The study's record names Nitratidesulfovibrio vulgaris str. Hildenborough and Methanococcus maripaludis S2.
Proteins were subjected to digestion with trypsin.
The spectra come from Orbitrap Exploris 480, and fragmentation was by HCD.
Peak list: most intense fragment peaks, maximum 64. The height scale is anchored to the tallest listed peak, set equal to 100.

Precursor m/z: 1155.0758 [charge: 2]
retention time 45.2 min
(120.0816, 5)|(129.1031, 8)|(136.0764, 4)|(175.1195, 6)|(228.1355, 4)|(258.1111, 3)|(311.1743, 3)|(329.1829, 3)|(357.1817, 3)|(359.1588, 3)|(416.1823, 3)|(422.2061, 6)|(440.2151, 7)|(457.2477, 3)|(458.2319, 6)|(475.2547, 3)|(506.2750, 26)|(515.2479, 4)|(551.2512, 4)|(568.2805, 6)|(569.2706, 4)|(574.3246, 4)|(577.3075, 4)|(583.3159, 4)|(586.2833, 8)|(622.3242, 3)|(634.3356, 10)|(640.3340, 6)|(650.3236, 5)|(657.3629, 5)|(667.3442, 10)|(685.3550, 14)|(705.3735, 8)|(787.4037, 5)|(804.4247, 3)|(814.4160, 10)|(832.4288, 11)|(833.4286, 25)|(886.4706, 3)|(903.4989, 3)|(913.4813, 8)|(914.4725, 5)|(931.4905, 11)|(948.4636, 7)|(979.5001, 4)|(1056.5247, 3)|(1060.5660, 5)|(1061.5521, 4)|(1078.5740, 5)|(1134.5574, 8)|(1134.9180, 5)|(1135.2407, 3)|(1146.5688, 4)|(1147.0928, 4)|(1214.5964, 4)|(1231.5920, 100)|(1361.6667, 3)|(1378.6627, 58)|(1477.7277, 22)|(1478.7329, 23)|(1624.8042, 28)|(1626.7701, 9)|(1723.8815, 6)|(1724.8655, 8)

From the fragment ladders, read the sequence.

In neutral form, the 2+ precursor at m/z 1155.0758 has a mass of 2308.137 Da.

y ions in order from the C-terminus, measured from water plus a proton (19.018):
y1 175.1195: +156.1017 = R
y(n) 506.2750: +331.1555 = a gap (residues unknown)
y(n) 577.3075: +71.0325 = A
y(n) 634.3356: +57.0281 = G
y(n) 705.3735: +71.0379 = A
y(n) 833.4286: +128.0551 = Q
y(n) 948.4636: +115.0350 = D
y(n) 1134.5574: +186.0938 = W
y(n) 1231.5920: +97.0346 = P
y(n) 1378.6627: +147.0707 = F
y(n) 1477.7277: +99.0650 = V
y(n) 1624.8042: +147.0765 = F
y(n) 1723.8815: +99.0773 = V
Step from the final y ion to the whole peptide (MH+): 585.26 = a gap (residues unknown)

The b series goes from the N-terminus, and its starting value is a proton (1.007):
b(n) 228.1355: +227.1282 = maybe A + R, or L/I + N, or Q + V; order not shown
b(n) 329.1829: +101.0474 = T
b(n) 458.2319: +129.0490 = E
b(n) 586.2833: +128.0514 = Q
b(n) 685.3550: +99.0717 = V
b(n) 832.4288: +147.0738 = F
b(n) 931.4905: +99.0617 = V
b(n) 1078.5740: +147.0835 = F

Reading, N- to C-terminus: (227.1282 Da)TEQVFVFPWDQAGA(331.1555 Da)R (unresolved stretches are given as masses).

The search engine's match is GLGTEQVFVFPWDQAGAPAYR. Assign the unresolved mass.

Gap 227.1282 -> GLG (227.127)
Gap 331.1555 -> PAY (331.153)
Calculated mass 2308.128 Da; observed 2308.137 Da.

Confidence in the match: 0.99
What each peak is:
- y11, 1231.59
- y12, 1378.66
- y14, 1624.80
- y4, 506.28
- y8, 833.43
- y13 isotope, 1478.73
- y13, 1477.73
- b7, 685.36
- b8, 832.43
- b9, 931.49
- y6, 634.34
- b7-H2O, 667.34
- b8-H2O, 814.42
- y10, 1134.56
- y7, 705.37
- b6, 586.28
- b9-H2O, 913.48
- b5-H2O, 440.22
- y9, 948.46
- y1, 175.12
- y15, 1723.88
- b5, 458.23
- b6-H2O, 568.28
- a7, 657.36
- b10, 1078.57
- b9-NH3, 914.47
- F immonium, 120.08
- b10-H2O, 1060.57
- prec-NH3 2+, 1146.57
- b3, 228.14
- b10-NH3, 1061.55
- y5, 577.31
- Y immonium, 136.08
- b4, 329.18
- int. GTEQ, 416.18
- int. EQ, 258.11
- a8, 804.42
- b4-H2O, 311.17
- int. EQV, 357.18
- a9, 903.50
- int. TEQ, 359.16